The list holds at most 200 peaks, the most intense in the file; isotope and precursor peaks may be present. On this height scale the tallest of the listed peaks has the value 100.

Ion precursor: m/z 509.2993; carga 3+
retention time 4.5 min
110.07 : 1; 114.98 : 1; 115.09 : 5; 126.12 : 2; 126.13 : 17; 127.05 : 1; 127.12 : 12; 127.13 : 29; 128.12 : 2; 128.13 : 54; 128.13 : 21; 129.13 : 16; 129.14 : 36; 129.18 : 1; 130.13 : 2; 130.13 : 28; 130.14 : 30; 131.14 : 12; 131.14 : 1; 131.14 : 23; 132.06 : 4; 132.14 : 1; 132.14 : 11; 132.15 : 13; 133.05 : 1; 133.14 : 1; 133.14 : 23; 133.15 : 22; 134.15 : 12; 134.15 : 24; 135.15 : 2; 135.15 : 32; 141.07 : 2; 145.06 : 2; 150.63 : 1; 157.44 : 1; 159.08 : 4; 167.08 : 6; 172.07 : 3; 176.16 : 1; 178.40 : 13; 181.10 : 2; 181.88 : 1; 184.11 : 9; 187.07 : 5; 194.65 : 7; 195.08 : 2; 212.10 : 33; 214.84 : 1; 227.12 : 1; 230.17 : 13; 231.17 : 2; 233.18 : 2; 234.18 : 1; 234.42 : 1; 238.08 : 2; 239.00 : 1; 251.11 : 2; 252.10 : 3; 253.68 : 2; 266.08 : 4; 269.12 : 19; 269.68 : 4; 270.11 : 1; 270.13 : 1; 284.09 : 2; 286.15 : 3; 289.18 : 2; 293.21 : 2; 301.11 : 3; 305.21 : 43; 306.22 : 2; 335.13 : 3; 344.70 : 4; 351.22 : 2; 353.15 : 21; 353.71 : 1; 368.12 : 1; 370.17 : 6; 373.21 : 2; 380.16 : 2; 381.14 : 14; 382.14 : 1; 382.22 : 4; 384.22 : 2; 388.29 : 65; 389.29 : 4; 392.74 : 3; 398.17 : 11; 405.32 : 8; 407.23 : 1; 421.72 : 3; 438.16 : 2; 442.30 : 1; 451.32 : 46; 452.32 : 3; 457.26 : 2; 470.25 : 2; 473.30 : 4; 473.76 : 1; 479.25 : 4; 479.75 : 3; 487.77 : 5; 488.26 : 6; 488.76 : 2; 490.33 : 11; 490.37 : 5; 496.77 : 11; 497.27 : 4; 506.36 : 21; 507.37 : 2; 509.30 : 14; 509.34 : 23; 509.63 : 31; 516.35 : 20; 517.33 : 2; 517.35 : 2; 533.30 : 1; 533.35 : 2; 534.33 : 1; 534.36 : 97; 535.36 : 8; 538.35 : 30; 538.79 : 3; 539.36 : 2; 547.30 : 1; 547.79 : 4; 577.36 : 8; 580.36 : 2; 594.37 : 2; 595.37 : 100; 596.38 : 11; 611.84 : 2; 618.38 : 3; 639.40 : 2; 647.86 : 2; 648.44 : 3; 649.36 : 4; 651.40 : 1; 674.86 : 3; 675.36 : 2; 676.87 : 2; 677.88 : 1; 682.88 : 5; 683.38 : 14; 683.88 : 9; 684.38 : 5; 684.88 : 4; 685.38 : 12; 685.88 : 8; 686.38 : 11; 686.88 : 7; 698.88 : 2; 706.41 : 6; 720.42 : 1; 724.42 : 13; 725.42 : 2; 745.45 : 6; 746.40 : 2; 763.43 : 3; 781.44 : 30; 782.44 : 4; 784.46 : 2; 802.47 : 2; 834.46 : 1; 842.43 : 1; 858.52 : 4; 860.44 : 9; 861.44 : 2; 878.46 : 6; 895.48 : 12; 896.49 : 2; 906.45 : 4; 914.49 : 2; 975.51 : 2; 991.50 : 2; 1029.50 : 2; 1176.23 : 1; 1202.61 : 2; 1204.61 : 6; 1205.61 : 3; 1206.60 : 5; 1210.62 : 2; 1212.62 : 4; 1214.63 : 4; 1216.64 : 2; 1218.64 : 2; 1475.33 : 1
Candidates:
- [TMTpro]-KTPNGEGSK[TMTpro]: 0.60
- K[TMTpro]TPNGEGSK[TMTpro]: 0.35
From protein: Small ribosomal subunit protein uS10 (RPS20, P38701)
Position in protein: 69-77
Protein's organism: Saccharomyces cerevisiae
Peak labels (best match):
451.32 → y1 +K[TMTpro]
538.35 → y2 +S
269.68 → y2++
595.37 → y3 +G
724.42 → y4 +E
781.44 → y5 +G
895.48 → y6 +N
496.77 → y7++ +P
534.36 → b2 +[TMTpro]-KT
745.45 → b4 +PN
802.47 → b5 +G
577.36 → y3-H2O
289.18 → y3-H2O++
706.41 → y4-H2O
353.71 → y4-H2O++
763.43 → y5-H2O
382.22 → y5-H2O++
878.46 → y6-NH3
975.51 → y7-NH3
487.77 → y7-H2O++
488.26 → y7-NH3++
538.79 → y8-NH3++
516.35 → b2-H2O
517.33 → b2-NH3
784.46 → b5-H2O
392.74 → b5-H2O++
914.49 → b6-NH3
457.26 → b6-H2O++
405.32 → a1
506.36 → a2
509.30 → parent+++
127.05 → int GS-H2O
145.06 → int GS
159.08 → int GE-CO
172.07 → int NG
184.11 → int PN-CO
187.07 → int GE
212.10 → int PN
269.12 → int PNG
301.11 → int NGE
370.17 → int TPNG
398.17 → int PNGE
305.21 → intact tag
126.12 → tag reporter
126.13 → tag reporter
127.12 → tag reporter
127.13 → tag reporter
128.12 → tag reporter
128.13 → tag reporter
128.13 → tag reporter
129.13 → tag reporter
129.14 → tag reporter
130.13 → tag reporter
130.13 → tag reporter
130.14 → tag reporter
131.14 → tag reporter
131.14 → tag reporter
131.14 → tag reporter
132.14 → tag reporter
132.14 → tag reporter
132.15 → tag reporter
133.14 → tag reporter
133.14 → tag reporter
133.15 → tag reporter
134.15 → tag reporter
134.15 → tag reporter
135.15 → tag reporter
135.15 → tag reporter
270.13 → int PNG isotope
306.22 → intact tag isotope
452.32 → y1 isotope
488.76 → y7-NH3++ isotope
497.27 → y7++ isotope
507.37 → a2 isotope
517.35 → b2-H2O isotope
535.36 → b2 isotope
539.36 → y2 isotope
596.38 → y3 isotope
725.42 → y4 isotope
782.44 → y5 isotope
896.49 → y6 isotope

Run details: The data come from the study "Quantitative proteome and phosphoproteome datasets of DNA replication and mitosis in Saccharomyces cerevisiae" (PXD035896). Taxonomy: Saccharomyces cerevisiae. The study profiles proteome and phosphoproteome changes during S-phase progression and mitotic arrest in budding yeast. Triplicate cultures were synchronized in G1 with alpha factor and released into fresh medium (harvested at 30 and 40 min, early and late S-phase) or into nocodazole (harvested at 90 min, mitotic arrest). Samples were multiplexed with TMT isobaric tags. Recorded for this sample: strain: W303; material: cells; genotype: wild type; medium: YEPD (yeast extract, peptone, glucose); method: TMT isobaric labelling. Peptides were produced with trypsin as the protease. Spectra were acquired by HCD fragmentation.